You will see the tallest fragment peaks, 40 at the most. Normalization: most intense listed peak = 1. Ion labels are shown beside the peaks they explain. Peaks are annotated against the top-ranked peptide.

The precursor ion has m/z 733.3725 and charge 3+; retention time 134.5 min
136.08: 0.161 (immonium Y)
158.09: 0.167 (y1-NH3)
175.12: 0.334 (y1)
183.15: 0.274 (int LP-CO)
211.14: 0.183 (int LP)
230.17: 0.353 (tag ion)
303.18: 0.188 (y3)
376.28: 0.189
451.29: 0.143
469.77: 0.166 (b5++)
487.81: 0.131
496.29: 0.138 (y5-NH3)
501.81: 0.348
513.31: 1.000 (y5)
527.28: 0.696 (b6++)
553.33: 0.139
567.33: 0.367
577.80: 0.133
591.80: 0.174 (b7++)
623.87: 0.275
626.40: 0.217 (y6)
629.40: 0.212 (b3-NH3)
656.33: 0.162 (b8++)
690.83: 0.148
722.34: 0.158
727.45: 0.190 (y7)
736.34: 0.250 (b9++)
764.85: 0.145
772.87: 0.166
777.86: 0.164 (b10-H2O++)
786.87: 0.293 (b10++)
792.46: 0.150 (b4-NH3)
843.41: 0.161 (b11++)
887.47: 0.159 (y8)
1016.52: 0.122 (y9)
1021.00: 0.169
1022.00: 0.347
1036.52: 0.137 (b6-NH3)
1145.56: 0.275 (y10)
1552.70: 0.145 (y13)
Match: [TMT6plex]-FLRYEDEEC[Carbamidomethyl]TLPIAGR (99%)
Modifications: a TMT 6/10/11-plex tag on the N-terminus and carbamidomethylation on C9; Error: -3.8 ppm; From protein: Fibrillin-1 (FBN1, P35555); Protein's organism: Homo sapiens; Order not fixed by the main ion series: F1-R3, Y4-E5, P12-I13, A14-G15

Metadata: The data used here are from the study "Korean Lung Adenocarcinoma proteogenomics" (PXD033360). The sample was obtained from Homo sapiens. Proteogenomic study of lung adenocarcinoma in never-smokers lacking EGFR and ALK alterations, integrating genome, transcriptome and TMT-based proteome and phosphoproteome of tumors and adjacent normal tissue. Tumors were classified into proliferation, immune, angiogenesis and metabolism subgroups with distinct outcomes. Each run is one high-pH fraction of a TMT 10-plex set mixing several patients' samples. The sample: material: lung tissue; clinical group: never-smoker lung adenocarcinoma without EGFR or ALK alteration; extract: tryptic peptides, high-pH reversed-phase fraction, global proteome; fraction: 12. Protease used: trypsin. Instrument: Q Exactive, HCD.